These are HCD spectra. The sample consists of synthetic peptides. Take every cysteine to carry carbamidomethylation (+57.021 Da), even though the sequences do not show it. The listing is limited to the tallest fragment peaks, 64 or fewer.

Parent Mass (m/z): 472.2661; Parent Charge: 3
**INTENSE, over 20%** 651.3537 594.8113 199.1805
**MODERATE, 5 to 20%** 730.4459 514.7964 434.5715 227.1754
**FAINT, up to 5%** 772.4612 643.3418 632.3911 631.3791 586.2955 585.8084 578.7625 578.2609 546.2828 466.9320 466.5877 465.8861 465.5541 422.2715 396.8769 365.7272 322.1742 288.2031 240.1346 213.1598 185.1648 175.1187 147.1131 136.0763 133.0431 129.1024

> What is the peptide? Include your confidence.
1. LICTRKPEEIR - very high

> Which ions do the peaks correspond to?
imm. C(cam) = 133.0431, y1+ = 175.1187, a2+ = 199.1805, b2+ = 227.1754, y2+ = 288.2031, y5++ = 322.1742, y9+++ = 396.8769, y10+++ = 434.5715, prec-NH3+++ = 466.5877, y8++ = 514.7964, y4+ = 546.2828, y9-H2O++ = 585.8084, y9-NH3++ = 586.2955, y9++ = 594.8113, y5+ = 643.3418, y10++ = 651.3537